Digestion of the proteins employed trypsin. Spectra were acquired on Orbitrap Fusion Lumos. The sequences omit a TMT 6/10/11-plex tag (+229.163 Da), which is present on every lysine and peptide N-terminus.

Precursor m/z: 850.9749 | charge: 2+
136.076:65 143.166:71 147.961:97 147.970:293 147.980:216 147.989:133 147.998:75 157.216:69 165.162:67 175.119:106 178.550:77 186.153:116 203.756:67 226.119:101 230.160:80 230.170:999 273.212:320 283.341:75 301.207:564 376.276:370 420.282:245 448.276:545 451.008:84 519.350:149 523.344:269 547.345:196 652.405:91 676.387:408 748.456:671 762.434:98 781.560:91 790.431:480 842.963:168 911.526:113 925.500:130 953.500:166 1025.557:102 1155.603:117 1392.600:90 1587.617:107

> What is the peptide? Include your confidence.
AFVENYPQFK (0.99)

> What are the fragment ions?
- 376.276: y1
- 523.344: y2
- 748.456: y4
- 911.526: y5
- 1025.557: y6
- 301.207: b1
- 448.276: b2
- 547.345: b3
- 676.387: b4
- 790.431: b5
- 953.500: b6
- 273.212: a1
- 420.282: a2
- 519.350: a3
- 762.434: a5
- 925.500: a6
- 226.119: internal PQ
- 136.076: imm. Y
- 230.170: tag ion

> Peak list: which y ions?
y1, y2, y4, y5 and y6.

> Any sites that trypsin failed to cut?
No, none.

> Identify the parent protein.
Vacuolar protein sorting-associated protein 45 (VPS45, A0A8C0YSS2), residues 313 to 322.

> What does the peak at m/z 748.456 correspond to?
The peak at m/z 748.456 is assigned to y4, which represents the last 4 residues (PQFK), charge 1+.